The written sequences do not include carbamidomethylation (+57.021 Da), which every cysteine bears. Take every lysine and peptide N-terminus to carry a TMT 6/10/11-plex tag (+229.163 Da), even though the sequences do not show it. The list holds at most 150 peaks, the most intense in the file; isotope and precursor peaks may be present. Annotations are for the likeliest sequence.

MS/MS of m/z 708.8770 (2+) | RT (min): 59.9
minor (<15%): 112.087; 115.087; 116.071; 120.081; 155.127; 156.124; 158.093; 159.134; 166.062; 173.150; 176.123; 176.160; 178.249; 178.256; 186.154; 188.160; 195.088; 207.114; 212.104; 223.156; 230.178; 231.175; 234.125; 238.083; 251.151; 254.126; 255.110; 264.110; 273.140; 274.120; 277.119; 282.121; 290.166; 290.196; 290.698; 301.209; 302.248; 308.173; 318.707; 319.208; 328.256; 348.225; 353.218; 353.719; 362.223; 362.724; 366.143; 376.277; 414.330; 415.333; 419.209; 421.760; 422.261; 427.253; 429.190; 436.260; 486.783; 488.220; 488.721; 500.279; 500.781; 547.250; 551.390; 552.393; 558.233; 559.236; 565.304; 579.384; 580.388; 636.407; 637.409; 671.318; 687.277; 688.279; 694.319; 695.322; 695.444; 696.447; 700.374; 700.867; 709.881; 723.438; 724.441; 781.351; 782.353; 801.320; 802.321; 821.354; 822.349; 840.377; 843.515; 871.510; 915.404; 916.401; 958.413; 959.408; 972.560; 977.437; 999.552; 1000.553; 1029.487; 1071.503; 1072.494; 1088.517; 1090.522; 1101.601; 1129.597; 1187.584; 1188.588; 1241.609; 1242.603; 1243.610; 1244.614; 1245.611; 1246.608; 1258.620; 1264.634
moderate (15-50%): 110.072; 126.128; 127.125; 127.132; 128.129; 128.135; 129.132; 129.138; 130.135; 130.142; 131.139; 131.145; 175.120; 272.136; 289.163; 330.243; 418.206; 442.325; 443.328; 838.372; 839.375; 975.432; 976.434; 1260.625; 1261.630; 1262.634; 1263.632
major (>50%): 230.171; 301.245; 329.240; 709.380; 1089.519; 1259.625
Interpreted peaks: {"110.072": "imm. H", "112.087": "imm. R-NH3", "120.081": "imm. F", "126.128": "tag reporter", "127.125": "tag reporter", "127.132": "tag reporter", "128.129": "tag reporter", "128.135": "tag reporter", "129.132": "tag reporter", "129.138": "tag reporter", "130.135": "tag reporter", "130.142": "tag reporter", "131.139": "tag reporter", "131.145": "tag reporter", "158.093": "y1-NH3", "175.120": "y1", "176.123": "y1 iso1", "195.088": "int. HG", "223.156": "int. IH-CO", "230.171": "whole tag", "231.175": "whole tag iso1", "251.151": "int. IH", "264.110": "int. HGS-H2O", "272.136": "y2-NH3", "273.140": "y2-NH3 iso1", "277.119": "int. FE", "282.121": "int. HGS", "289.163": "y2", "290.166": "y2 iso1", "301.245": "a1", "302.248": "a1 iso1", "308.173": "int. IHG", "329.240": "b1", "330.243": "b1 iso1", "353.218": "b5-H2O++", "353.719": "b5-H2O++ iso1", "362.223": "b5++", "414.330": "a2", "415.333": "a2 iso1", "418.206": "y3", "419.209": "y3 iso1", "429.190": "int. HGSF", "442.325": "b2", "443.328": "b2 iso1", "488.220": "y8++", "500.279": "b7++", "547.250": "y4", "551.390": "a3", "552.393": "a3 iso1", "579.384": "b3", "580.388": "b3 iso1", "636.407": "b4", "694.319": "y5", "695.444": "a5", "696.447": "a5 iso1", "723.438": "b5", "724.441": "b5 iso1", "781.351": "y6", "821.354": "y7-NH3", "838.372": "y7", "958.413": "y8-NH3", "975.432": "y8", "999.552": "b7", "1088.517": "y9"}
Proposed peptides:
#1 VIHGSFEENR	99%
Elemental formula: C59[13C]4H98N17[15N]O19; Mass error: +2.4 ppm; Share of listed intensity explained: 56%; Cleavages seen: 9 of 9; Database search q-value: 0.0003; Source protein: Methyl-accepting chemotaxis sensory transducer (Dhaf_3774, B8FRN0); Location: 58-67; Species: Desulfitobacterium hafniense; Neutral mass: 1415.739 Da; Residues the ladder does not order: none

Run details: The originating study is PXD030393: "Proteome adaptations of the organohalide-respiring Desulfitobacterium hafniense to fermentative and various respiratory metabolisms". Species: Desulfitobacterium hafniense DCB-2. Experimental condition: strain: DCB-2; material: cells; extract: OFF-Gel peptide fraction; fraction: 05. Cleavage enzyme: trypsin. Mass spectrometer Orbitrap Fusion Lumos, fragmentation HCD.